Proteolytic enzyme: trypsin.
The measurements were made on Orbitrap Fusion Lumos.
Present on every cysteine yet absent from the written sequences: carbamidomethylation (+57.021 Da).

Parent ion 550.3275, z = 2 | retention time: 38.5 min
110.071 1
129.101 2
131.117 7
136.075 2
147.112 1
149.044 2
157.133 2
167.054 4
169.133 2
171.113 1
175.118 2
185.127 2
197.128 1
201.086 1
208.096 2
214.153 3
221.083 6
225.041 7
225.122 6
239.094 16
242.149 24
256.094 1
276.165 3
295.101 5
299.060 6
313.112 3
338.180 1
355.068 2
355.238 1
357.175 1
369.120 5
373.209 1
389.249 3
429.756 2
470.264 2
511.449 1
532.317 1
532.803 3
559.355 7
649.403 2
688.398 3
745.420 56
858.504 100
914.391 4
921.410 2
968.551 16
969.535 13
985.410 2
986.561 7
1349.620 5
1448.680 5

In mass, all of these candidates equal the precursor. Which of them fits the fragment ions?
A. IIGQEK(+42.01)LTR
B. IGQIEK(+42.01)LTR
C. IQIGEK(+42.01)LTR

The answer is C. Matched b and y ions: 6 for A, 7 for B and 12 for C.

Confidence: 0.90
Fragment annotation: y1 +R at 175.118, y2 +T at 276.165, y3 +L at 389.249, y4 +K(+42.01) at 559.355, y5 +E at 688.398, y6 +G at 745.420, y6++ at 373.209, y7 +I at 858.504, y7++ at 429.756, y8 +Q at 986.561, b2 +IQ at 242.149, b3 +I at 355.238, y8-H2O at 968.551, y8-NH3 at 969.535, b2-NH3 at 225.122, a2 at 214.153, int. IG at 171.113, int. GEK(+42.01) at 357.175, int. IGEK(+42.01) at 470.264